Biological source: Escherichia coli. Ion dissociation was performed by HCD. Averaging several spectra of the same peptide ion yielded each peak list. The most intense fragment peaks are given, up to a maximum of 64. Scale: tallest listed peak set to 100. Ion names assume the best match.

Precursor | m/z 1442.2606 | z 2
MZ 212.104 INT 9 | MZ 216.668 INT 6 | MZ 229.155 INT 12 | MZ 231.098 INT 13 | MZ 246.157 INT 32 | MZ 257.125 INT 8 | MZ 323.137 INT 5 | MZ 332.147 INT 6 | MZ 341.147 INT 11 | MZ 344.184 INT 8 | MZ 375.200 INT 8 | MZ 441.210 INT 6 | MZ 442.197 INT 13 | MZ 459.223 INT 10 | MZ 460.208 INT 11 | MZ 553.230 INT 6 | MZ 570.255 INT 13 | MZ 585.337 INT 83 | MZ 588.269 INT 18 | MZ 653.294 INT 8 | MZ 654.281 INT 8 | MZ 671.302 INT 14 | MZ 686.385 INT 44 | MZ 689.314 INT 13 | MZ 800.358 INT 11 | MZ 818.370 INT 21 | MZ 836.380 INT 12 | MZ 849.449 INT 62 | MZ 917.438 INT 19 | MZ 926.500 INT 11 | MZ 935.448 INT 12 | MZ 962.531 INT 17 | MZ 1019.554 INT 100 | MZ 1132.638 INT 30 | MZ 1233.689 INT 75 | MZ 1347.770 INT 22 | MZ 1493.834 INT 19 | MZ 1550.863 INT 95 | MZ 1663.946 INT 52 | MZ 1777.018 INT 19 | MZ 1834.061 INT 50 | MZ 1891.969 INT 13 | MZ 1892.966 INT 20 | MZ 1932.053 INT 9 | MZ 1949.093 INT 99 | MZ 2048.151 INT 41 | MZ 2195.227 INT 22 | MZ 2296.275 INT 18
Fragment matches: y2 = 246.157; y3 = 375.200; y5 = 585.337; y6 = 686.385; y7 = 849.449; y8 = 962.531; y9 = 1019.554; y10 = 1132.638; y11 = 1233.689; y13 = 1493.834; y14 = 1550.863; y15 = 1663.946; y16 = 1777.018; y17 = 1834.061; y18 = 1949.093; y19 = 2048.151; y20 = 2195.227; y21 = 2296.275; b2 = 231.098; b3 = 332.147; b4 = 460.208; b5 = 588.269; b6 = 689.314; b7 = 836.380; b8 = 935.448; y18-NH3 = 1932.053; b4-H2O = 442.197; b5-H2O = 570.255; b6-H2O = 671.302; b7-H2O = 818.370; b8-H2O = 917.438; internal QQ = 257.125; internal TQQT = 459.223
Call: TETQQTFVN(+0.98)GLLGFITLGIYTPLEAR (99%)
Chemical formula: C132H207N31O41; Monoisotopic mass: 2882.5066 Da; Bonds covered: 21 of 25; Organism: Escherichia coli